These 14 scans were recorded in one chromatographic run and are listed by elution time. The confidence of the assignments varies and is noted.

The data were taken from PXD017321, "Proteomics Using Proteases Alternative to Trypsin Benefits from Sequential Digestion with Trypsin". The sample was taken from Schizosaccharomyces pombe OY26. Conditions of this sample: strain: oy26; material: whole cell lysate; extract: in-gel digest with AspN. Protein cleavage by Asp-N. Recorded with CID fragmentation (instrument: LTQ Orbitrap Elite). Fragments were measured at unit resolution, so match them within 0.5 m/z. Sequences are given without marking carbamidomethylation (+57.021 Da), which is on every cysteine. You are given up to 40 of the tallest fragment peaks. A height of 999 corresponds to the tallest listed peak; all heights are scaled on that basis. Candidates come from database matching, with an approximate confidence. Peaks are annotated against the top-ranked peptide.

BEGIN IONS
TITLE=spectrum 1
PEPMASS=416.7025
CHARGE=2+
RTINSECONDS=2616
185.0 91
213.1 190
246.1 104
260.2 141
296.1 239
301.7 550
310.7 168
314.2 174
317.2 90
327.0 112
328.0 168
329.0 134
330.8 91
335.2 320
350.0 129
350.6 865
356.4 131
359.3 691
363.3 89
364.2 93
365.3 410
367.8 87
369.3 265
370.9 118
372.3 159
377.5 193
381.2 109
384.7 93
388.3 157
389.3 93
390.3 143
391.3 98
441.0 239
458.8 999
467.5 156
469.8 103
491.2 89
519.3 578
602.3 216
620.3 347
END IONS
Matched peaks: {"y2": 246.1, "y4": 519.3, "y5": 620.3, "y5++": 310.7, "y6++": 359.3, "b2": 213.1, "b3": 314.2, "y3-H2O": 388.3, "b3-H2O": 296.1, "a2": 185.0}
Proposed sequence: DPTLCRA
Assignment confidence: 95%
Bond coverage: 4 of 6; Species: Schizosaccharomyces pombe

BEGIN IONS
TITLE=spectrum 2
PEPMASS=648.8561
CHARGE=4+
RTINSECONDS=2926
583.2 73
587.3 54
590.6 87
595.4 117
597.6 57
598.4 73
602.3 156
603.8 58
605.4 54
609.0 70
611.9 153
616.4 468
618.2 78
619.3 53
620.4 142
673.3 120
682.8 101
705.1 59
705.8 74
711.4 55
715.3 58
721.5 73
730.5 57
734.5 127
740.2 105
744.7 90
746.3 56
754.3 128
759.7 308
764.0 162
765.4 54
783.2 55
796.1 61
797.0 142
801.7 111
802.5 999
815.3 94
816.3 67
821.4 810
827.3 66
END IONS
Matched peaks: -
Proposed sequence: not identified

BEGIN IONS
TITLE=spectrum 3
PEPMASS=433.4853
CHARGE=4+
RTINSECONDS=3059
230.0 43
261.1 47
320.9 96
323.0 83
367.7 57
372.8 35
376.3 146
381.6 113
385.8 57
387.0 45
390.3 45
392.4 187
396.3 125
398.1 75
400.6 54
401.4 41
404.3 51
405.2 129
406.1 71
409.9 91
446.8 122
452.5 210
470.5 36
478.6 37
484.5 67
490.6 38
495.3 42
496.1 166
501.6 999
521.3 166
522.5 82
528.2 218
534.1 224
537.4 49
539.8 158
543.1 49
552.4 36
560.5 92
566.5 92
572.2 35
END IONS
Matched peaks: -
Proposed sequence: none found

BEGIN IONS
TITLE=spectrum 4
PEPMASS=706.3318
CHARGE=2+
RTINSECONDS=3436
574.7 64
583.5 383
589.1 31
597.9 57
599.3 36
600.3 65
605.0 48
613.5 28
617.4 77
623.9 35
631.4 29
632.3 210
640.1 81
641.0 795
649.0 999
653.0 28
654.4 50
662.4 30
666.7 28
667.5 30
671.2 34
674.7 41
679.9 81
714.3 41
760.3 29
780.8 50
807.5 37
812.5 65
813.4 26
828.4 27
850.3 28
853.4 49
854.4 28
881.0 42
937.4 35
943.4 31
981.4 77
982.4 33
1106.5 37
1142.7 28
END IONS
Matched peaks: {"y4": 600.3, "y5": 714.3, "y10++": 649.0, "b7": 812.5, "b8": 943.4, "b9": 1106.5, "b10++": 632.3, "y6-NH3": 853.4, "y7-NH3": 981.4, "b7 13C": 813.4, "y6-NH3 13C": 854.4, "y7-NH3 13C": 982.4}
Proposed sequence: DANIQRNMYRM
Assignment confidence: 99%
Bond coverage: 6 of 10; Species: Schizosaccharomyces pombe

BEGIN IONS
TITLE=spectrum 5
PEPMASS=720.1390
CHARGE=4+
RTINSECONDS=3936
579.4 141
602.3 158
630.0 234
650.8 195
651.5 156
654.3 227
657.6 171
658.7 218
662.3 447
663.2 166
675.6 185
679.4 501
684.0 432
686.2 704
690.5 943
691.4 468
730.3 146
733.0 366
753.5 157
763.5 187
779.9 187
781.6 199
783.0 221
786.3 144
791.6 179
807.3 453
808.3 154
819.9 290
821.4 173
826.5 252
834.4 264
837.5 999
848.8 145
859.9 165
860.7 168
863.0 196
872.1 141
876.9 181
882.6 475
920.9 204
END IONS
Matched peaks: {"y6": 753.5, "b7": 807.3, "b23+++": 882.6, "b7 13C": 808.3}
Proposed sequence: DGKYDLDIKAAKPKPENKLTYQQLT
Assignment confidence: 70%

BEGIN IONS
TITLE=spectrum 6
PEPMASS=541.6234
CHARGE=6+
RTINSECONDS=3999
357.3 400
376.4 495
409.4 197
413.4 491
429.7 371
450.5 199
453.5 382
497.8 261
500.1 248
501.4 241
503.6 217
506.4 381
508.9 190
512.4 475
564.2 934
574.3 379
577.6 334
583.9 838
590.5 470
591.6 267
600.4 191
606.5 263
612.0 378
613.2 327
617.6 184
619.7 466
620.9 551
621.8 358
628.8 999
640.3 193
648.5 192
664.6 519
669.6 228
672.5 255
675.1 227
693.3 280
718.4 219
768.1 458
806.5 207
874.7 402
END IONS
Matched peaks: {"y6": 672.5, "y14+++": 500.1, "b7++": 409.4, "b15++": 874.7}
Proposed sequence: DAVKFQKCFPKGVIELEEGPDGKKQARVA
Assignment confidence: 85%
Bond coverage: 3 of 28; Species: Schizosaccharomyces pombe

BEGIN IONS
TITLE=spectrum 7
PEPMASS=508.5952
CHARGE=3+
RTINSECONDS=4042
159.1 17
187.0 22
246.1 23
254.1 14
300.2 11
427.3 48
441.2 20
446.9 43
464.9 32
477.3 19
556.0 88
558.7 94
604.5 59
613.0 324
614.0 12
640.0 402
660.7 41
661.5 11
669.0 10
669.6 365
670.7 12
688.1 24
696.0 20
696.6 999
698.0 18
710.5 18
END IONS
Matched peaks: {"y2": 246.1, "y4": 556.0, "b10++": 558.7, "b11++": 640.0, "b12++": 696.6}
Proposed sequence: DRLRNAAGNFYIN
Assignment confidence: 90%
Bond coverage: 4 of 12; Species: Schizosaccharomyces pombe

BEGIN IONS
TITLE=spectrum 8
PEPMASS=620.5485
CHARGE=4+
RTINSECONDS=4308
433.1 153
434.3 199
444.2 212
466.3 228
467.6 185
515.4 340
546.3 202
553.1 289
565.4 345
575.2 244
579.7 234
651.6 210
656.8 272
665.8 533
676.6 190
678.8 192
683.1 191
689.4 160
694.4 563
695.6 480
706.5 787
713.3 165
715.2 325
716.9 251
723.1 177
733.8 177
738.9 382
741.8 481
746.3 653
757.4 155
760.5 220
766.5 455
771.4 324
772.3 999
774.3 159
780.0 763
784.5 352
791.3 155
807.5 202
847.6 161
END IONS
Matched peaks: {"b12++": 715.2, "y18+++ or b7-NH3": 746.3, "b13++ or b19+++": 772.3}
Proposed sequence: DKESSSERCHLVNLNKWETF
Assignment confidence: 65%

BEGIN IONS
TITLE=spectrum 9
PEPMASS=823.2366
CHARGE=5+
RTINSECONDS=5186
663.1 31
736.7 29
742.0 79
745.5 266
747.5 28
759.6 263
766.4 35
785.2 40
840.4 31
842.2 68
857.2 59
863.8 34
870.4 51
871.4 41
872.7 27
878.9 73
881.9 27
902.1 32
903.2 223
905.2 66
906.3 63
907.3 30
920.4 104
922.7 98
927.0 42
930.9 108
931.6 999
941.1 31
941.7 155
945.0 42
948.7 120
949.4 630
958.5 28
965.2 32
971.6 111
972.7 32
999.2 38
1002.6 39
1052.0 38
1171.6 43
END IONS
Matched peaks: -
Proposed sequence: unassigned

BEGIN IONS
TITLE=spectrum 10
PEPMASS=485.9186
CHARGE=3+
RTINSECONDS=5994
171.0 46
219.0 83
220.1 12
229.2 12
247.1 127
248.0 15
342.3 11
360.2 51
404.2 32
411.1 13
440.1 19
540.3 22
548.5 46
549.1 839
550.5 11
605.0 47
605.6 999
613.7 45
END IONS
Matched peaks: {"y2": 219.0, "y9++": 549.1, "y10++": 605.6, "y10+++": 404.2, "b2": 247.1, "b3": 360.2}
Proposed sequence: DMIFASFIRRAE
Assignment confidence: 90%
Bond coverage: 3 of 11; Species: Schizosaccharomyces pombe

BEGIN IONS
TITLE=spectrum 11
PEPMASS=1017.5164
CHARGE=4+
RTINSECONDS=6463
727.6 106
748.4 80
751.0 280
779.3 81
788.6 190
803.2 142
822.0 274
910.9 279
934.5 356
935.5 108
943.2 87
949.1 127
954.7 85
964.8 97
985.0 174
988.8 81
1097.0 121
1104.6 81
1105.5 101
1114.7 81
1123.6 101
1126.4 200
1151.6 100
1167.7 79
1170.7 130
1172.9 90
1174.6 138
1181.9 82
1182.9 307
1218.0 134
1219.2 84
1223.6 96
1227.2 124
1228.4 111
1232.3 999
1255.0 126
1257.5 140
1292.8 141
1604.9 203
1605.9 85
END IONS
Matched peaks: -
Proposed sequence: unidentified

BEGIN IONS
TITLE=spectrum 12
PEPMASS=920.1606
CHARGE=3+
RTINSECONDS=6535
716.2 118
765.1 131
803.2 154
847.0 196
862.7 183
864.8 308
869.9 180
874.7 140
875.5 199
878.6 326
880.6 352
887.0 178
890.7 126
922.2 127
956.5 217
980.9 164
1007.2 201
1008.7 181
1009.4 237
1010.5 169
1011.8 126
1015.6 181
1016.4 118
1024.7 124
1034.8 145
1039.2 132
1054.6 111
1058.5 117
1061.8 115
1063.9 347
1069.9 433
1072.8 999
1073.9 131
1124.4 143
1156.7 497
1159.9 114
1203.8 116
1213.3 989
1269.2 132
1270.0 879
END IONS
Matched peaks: {"b9": 1054.6, "b16++": 878.6, "b17++": 922.2, "b20++": 1072.8, "b22++": 1156.7, "b23++": 1213.3, "b24++": 1270.0, "b24+++": 847.0, "b25+++": 880.6, "b19-H2O++": 1007.2}
Proposed sequence: DKVIVTREIDGGEETLSSTLPAIITT
Assignment confidence: 90%
Bond coverage: 8 of 25; Species: Schizosaccharomyces pombe

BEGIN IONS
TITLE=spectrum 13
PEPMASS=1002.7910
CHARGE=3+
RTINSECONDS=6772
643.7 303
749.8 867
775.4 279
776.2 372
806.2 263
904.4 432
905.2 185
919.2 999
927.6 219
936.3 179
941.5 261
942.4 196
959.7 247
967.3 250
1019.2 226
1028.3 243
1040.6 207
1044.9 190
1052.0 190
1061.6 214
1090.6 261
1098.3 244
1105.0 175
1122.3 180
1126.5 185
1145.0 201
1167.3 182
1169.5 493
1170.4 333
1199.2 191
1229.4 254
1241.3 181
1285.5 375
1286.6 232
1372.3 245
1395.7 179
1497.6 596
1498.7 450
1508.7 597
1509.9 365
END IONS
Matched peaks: -
Proposed sequence: no peptide assigned

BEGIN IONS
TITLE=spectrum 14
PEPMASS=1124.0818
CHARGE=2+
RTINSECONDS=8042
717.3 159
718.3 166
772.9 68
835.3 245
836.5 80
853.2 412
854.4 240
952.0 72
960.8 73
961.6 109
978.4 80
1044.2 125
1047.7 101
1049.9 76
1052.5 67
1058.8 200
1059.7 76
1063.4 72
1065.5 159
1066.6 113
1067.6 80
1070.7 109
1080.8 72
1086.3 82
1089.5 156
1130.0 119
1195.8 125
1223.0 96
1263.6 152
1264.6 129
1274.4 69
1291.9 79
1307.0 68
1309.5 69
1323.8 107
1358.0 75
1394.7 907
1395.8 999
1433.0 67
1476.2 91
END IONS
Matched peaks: {"y10": 1052.5, "y14": 1394.7, "b7": 853.2, "b7-H2O": 835.3, "b12-H2O": 1274.4, "b7-H2O 13C": 836.5}
Proposed sequence: DVYTCTLPTSGPALIEGLNIL
Assignment confidence: 60%
Lower-ranked matches: EAIGICTCFKTLNQLHTKL (confidence 5%)